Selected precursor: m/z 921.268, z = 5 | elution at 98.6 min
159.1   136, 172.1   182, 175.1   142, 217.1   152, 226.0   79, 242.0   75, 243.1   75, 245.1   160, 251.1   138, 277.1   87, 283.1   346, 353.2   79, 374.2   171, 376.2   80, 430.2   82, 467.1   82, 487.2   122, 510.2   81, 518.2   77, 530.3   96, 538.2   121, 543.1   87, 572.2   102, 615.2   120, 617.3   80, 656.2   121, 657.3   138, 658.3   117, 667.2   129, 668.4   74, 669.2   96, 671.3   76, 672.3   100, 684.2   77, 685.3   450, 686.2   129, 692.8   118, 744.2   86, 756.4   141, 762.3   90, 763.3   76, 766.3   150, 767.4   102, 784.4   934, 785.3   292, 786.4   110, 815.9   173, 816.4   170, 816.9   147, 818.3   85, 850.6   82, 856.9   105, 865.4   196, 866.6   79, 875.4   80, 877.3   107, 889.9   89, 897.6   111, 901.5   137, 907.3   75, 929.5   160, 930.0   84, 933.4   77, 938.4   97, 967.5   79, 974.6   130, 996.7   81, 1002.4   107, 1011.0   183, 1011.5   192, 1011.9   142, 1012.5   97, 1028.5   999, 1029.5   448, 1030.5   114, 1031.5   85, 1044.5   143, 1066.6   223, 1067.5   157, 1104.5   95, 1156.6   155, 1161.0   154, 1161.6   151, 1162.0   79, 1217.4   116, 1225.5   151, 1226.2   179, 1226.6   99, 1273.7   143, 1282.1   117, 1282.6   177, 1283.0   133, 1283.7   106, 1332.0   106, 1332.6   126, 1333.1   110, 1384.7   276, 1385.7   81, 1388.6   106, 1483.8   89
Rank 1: LHTDAFVPGQPFELQFLVLENE[Carbamidomethyl]YQVFVNNKPIC[Carbamidomethyl]QFAHR (confidence 0.80); else LHTDAFVPGQPFELQFLVLE[Carbamidomethyl]NEYQVFVNNKPIC[Carbamidomethyl]QFAHR (confidence 0.05)
Observed mass: 4601.304 Da
Peak labels, assuming the first: 175.1 y1, 530.3 y4, 658.3 y5, 818.3 y6, 1028.5 y8, 1156.6 y9, 1384.7 y11, 692.8 y11^2+, 1483.8 y12, 815.9 y13^2+, 865.4 y14^2+, 929.5 y15^2+, 1011.0 y16^2+, 1161.0 y18^2+, 1225.5 y19^2+, 1282.1 y20^2+, 1332.0 y21^2+, 251.1 b2, 538.2 b5, 685.3 b6, 784.4 b7, 938.4 b9, 1066.6 b10, 510.2 a5, 756.4 a7, 686.2 b6 isotope, 785.3 b7 isotope, 1029.5 y8 isotope, 1067.5 b10 isotope, 1385.7 y11 isotope

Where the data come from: Proteins were proteolysed with trypsin. The data were collected using HCD fragmentation. Fragment tolerance: 0.5 m/z.